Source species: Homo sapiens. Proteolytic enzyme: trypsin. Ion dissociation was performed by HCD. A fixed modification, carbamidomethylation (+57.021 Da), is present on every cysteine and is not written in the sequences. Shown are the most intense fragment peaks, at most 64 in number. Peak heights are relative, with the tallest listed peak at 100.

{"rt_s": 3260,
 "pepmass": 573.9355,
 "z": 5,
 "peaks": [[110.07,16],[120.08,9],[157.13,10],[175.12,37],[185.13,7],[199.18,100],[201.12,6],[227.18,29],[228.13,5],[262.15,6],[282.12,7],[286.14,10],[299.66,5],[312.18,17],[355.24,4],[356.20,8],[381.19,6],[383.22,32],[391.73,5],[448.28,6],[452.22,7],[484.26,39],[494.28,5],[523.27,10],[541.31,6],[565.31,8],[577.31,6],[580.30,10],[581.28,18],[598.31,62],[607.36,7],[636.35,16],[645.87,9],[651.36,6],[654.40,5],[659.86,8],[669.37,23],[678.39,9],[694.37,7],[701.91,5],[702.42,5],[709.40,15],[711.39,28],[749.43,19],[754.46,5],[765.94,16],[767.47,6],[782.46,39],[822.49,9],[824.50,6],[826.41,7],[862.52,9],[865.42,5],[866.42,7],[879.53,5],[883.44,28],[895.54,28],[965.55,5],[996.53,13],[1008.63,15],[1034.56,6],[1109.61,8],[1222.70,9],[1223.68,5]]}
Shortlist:
  LLQIRAEALLAAGSHVIILGDLNTAHR, 99%
Modifications: none
Theoretical neutral mass: 2864.6348 Da
Precursor error: +2.2 ppm
Explained intensity: 67%
Bonds covered: 16 of 26
Protein match: DNA-(apurinic or apyrimidinic site) endonuclease 2 (APEX2, Q9UBZ4)
Residues: 177-203
Neutral mass: 2864.641 Da
Residues the ladder does not order: I4-E7, L10-V16
What each peak is: [(110.07, "imm H"), (157.13, "AL-CO internal"), (175.12, "y1"), (185.13, "AL internal"), (199.18, "a2"), (227.18, "b2"), (228.13, "LN internal"), (282.12, "GSH internal"), (286.14, "LGD internal"), (299.66, "y5 2+"), (312.18, "y2"), (355.24, "b3"), (356.20, "y6 2+"), (381.19, "GSHV internal"), (383.22, "y3"), (448.28, "b8 2+"), (484.26, "y4"), (580.30, "y5-H2O"), (581.28, "y5-NH3"), (598.31, "y5"), (694.37, "y6-NH3"), (711.39, "y6"), (822.49, "b16 2+"), (824.50, "b7"), (826.41, "y7"), (865.42, "y8-H2O"), (866.42, "y8-NH3"), (883.44, "y8"), (895.54, "b8"), (996.53, "y9"), (1008.63, "b9"), (1109.61, "y10"), (1222.70, "y11")]